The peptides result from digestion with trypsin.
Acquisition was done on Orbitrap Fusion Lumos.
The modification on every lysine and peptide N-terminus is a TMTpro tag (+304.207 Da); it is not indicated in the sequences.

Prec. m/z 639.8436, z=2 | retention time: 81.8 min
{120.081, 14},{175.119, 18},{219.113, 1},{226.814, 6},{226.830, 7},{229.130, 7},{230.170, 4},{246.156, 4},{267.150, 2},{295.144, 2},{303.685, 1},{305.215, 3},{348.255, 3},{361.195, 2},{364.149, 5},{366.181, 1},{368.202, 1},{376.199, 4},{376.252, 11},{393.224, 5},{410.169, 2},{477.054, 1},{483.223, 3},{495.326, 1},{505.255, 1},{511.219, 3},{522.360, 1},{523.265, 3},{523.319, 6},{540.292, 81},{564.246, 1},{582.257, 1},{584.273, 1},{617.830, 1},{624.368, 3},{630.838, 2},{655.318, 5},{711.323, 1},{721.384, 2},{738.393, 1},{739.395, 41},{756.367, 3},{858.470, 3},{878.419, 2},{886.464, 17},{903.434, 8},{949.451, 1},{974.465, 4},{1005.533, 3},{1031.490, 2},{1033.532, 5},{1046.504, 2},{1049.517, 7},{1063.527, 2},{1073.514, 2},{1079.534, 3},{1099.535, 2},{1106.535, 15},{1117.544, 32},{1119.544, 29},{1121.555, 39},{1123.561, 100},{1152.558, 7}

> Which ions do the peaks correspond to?
175.119 = y1; 246.156 = y2; 393.224 = y3; 540.292 = y4; 655.318 = y5; 756.367 = y6; 903.434 = y7; 376.252 = b1; 523.319 = b2; 624.368 = b3; 739.395 = b4; 886.464 = b5; 1033.532 = b6; 229.130 = y2-NH3; 376.199 = y3-NH3; 523.265 = y4-NH3; 721.384 = b4-H2O; 348.255 = a1; 495.326 = a2; 858.470 = a5; 1005.533 = a6; 630.838 = precursor-H2O++; 219.113 = int FA; 267.150 = int FF-CO; 295.144 = int FF; 364.149 = int FTD; 366.181 = int FFA; 410.169 = int DFF; 511.219 = int FTDF; 120.081 = immonium F; 305.215 = tag ion

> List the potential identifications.
AFTDFFAR, very strong, 99%

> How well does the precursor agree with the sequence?
Computed m/z 639.8437, giving -0.2 ppm error.